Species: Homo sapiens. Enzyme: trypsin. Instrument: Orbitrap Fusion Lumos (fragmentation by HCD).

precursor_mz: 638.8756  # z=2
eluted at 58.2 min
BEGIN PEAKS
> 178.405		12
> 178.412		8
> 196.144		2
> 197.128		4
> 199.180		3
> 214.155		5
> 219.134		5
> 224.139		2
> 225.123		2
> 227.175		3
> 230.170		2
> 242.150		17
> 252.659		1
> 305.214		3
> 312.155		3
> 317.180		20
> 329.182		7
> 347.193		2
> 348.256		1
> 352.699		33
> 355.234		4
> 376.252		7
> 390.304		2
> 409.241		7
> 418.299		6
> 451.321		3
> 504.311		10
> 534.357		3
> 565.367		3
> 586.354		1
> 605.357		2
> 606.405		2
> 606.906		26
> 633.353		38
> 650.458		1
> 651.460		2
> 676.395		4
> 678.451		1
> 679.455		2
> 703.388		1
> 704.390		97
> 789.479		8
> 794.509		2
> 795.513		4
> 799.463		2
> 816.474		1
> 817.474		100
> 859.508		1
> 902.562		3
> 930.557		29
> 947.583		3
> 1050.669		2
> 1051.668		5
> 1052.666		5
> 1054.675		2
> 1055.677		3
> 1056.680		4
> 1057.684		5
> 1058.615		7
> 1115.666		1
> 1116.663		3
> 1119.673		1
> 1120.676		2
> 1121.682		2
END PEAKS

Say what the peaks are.
y2 (219.134) | y3 (347.193) | b1 (376.252) | b2 (504.311) | b3 (633.353) | b4 (704.390) | b5 (817.474) | b6 (930.557) | b7 (1058.615) | y3-H2O (329.182) | b5-H2O (799.463) | a1 (348.256) | a3 (605.357) | a4 (676.395) | a5 (789.479) | a6 (902.562) | internal-LL-CO (199.180) | internal-LQ-CO (214.155) | internal-LL (227.175) | internal-LQ (242.150) | internal-LLQ (355.234) | tag ion (305.214)

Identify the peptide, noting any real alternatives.
(tmtpro)-AQEALLQLS
Estimated confidence: 99%
Not ruled out: none in contention

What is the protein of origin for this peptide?
Perilipin-3 (PLIN3, O60664), residues 265 to 273.

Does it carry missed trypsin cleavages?
No missed cleavages.

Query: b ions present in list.
b1, b2, b3, b4, b5, b6 and b7.

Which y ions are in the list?
y2 and y3.